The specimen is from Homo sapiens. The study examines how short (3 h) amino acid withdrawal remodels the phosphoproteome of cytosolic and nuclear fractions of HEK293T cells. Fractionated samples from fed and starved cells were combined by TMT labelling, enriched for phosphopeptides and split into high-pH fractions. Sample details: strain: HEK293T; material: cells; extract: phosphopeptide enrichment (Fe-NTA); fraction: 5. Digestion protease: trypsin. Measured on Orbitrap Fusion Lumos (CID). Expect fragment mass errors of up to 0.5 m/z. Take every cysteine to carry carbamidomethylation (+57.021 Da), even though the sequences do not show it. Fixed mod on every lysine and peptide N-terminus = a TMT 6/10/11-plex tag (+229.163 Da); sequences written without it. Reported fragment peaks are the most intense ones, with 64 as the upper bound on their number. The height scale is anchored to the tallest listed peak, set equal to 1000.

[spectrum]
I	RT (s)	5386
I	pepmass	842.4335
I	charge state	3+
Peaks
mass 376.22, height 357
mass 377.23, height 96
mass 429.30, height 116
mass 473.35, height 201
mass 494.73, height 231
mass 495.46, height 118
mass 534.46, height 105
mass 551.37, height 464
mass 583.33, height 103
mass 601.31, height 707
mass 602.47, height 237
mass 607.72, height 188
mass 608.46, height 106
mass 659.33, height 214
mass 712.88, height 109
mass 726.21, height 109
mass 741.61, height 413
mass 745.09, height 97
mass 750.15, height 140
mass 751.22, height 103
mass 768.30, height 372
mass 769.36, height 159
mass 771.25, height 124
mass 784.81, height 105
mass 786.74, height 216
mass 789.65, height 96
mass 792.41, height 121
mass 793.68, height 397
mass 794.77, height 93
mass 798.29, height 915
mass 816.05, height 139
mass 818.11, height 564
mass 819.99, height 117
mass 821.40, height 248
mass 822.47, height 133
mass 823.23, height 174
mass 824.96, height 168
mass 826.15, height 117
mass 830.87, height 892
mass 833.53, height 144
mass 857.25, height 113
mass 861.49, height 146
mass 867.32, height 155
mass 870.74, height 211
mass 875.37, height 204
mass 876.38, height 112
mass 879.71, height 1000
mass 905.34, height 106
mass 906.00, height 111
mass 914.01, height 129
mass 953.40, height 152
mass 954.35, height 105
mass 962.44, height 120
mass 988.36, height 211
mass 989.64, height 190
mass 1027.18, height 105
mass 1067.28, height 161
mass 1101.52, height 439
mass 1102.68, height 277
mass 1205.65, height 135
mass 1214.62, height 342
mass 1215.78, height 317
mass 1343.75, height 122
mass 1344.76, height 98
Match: SGTAISELIIEDNNAS[+79.9663]PQK
Confidence in the match: 0.99
Next best: nothing close
Elemental formula: C99[13C]8H180N25[15N]2O40P; Calculated monoisotopic mass: 2524.2828 Da; Explained intensity: 44%; Backbone bonds with an ion: 9 of 18; Organism: Homo sapiens; Neutral mass: 2524.279 Da; Specificity: one end was not made by the enzyme
Marked peaks: 376.22: y1; 377.23: y1 iso1; 551.37: b9++; 583.33: y3-H2O; 601.31: y3; 602.47: y3 iso1; 607.72: b10++ or y9-H3PO4++; 659.33: b5; 712.88: y10++; 768.30: y4; 786.74: b13++; 875.37: b7; 876.38: b7 iso1; 879.71: b15++; 914.01: b16-H3PO4++; 953.40: y6; 954.35: y6 iso1; 962.44: b17-H3PO4++; 1101.52: b9; 1102.68: b9 iso1; 1214.62: b10; 1215.78: b10 iso1; 1343.75: b11; 1344.76: b11 iso1